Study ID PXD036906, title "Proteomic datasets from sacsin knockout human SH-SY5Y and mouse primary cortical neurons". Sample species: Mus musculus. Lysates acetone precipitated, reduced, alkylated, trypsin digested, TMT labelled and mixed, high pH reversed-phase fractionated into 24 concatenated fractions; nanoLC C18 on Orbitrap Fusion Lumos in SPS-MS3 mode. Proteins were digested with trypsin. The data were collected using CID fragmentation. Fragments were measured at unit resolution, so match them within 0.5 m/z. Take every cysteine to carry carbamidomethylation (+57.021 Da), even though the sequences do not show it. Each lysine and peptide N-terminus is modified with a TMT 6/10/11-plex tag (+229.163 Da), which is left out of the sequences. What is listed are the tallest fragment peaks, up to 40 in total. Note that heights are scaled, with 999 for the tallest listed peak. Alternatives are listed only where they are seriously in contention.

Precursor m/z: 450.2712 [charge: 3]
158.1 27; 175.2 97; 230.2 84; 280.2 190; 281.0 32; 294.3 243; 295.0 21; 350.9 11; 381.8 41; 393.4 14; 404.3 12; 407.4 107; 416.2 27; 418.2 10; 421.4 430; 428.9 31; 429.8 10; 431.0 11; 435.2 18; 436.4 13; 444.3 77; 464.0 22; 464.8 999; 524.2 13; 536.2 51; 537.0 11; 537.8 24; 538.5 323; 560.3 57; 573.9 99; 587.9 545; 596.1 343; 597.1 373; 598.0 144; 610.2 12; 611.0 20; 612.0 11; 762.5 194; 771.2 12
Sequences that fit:
1. KPEDFVR (firm)
Elemental formula: C56[13C]8H103N13[15N]2O16 | Calculated mass: 1347.7916 Da | Intensity explained: 64% | Backbone bonds with an ion: 5 of 6 | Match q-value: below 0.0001 | Organism: Mus musculus
Identified fragments: y1-NH3 at 158.1, y1 at 175.2, b1 2+ at 294.3, y6 2+ at 381.8, b3 2+ at 407.4, y3 at 421.4, b4 2+ at 464.8, y4 at 536.2, y4 13C at 537.0, b5 2+ at 538.5, b6 2+ at 587.9, y6 at 762.5